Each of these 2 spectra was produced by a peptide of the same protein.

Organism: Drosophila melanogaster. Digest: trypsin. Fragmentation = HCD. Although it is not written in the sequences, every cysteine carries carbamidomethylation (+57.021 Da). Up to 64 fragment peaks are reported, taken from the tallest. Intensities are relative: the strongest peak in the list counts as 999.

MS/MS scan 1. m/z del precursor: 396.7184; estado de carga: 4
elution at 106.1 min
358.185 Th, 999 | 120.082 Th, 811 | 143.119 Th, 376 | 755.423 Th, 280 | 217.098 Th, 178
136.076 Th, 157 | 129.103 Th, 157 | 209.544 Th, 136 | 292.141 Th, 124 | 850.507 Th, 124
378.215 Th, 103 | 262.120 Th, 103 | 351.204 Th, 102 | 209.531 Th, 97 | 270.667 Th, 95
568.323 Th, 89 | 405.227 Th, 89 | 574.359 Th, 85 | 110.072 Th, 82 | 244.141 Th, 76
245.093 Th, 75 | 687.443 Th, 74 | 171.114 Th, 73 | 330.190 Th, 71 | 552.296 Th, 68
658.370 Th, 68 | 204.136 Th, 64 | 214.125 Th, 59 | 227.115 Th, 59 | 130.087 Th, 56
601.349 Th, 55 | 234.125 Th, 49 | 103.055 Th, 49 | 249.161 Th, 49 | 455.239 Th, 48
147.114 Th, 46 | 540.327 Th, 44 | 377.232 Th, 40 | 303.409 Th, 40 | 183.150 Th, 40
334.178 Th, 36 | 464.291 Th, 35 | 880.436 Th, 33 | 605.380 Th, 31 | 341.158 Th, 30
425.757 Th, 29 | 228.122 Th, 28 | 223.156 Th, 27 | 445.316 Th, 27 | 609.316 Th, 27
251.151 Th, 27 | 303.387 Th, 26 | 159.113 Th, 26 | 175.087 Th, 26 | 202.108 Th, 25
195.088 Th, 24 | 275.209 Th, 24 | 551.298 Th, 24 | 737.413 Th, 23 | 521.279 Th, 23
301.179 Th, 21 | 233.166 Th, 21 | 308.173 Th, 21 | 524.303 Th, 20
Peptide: SRNPLFNPGHIFGK
Assignment confidence: 99%
Peak assignments: 358.185 b(3) | 120.082 F immonium | 755.423 y(7) | 129.103 y(1)-18 | 292.141 int PGH | 378.215 y(7)^2+ | 262.120 int FN | 351.204 y(3) | 568.323 b(5) | 405.227 int PGHI | 110.072 H immonium | 244.141 b(2) | 330.190 a(3) | 552.296 int PGHIF | 658.370 y(6) | 204.136 y(2) | 227.115 b(2)-17 | 130.087 y(1)-17 | 601.349 y(5) | 234.125 int FN-28 | 455.239 b(4) | 147.114 y(1) | 540.327 a(5) | 334.178 y(3)-17 | 464.291 y(4) | 341.158 b(3)-17 | 228.122 b(4)^2+ | 223.156 int HI-28 | 609.316 int PGHIFG | 251.151 int HI | 195.088 int GH | 551.298 b(5)-17 | 301.179 y(5)^2+ | 308.173 int GHI
Looks chimeric with: GLGIYLEGLKK, 3+, precursor 397.58. Ions: 171.114 b(2) | 275.209 y(2) | 445.316 y(4) | 574.359 y(5) | 687.443 y(6) | 850.507 y(7)

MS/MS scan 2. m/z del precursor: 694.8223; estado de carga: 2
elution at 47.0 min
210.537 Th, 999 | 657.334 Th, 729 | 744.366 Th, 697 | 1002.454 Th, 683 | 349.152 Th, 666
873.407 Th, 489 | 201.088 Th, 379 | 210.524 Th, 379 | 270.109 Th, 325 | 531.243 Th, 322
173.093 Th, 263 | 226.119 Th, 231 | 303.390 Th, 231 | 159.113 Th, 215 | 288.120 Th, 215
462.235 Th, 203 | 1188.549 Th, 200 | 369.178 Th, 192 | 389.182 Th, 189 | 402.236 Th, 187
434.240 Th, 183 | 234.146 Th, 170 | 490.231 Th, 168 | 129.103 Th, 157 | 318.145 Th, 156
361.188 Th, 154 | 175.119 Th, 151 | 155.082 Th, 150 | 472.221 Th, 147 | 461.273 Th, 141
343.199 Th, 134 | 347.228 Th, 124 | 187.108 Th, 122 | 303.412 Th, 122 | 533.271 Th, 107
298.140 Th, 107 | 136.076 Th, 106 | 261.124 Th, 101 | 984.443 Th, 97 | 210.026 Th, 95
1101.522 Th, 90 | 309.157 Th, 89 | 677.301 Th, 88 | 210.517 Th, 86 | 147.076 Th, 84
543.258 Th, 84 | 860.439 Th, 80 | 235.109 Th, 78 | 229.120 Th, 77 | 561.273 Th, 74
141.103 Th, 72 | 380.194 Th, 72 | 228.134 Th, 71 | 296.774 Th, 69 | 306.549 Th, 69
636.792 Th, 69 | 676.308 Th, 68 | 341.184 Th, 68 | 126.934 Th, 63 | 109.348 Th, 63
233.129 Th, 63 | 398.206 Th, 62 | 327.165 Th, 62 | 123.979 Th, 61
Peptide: AESVEESPEQQR
Assignment confidence: 99%
Peak assignments: 657.334 y(5) | 744.366 y(6) | 1002.454 y(8) | 873.407 y(7) | 201.088 b(2) | 270.109 b(3)-18 | 173.093 a(2) | 288.120 b(3) | 1188.549 y(10) | 369.178 b(4)-18 | 175.119 y(1) | 984.443 y(8)-18 | 1101.522 y(9) | 543.258 y(4)-17

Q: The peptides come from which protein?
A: Complex I assembly factor Egm, mitochondrial (Egm, Q5U117).

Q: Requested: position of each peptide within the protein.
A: AESVEESPEQQR (50-61), SRNPLFNPGHIFGK (475-488).

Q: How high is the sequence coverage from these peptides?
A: Residues covered: 26; residues in the protein: 639; coverage: 4%.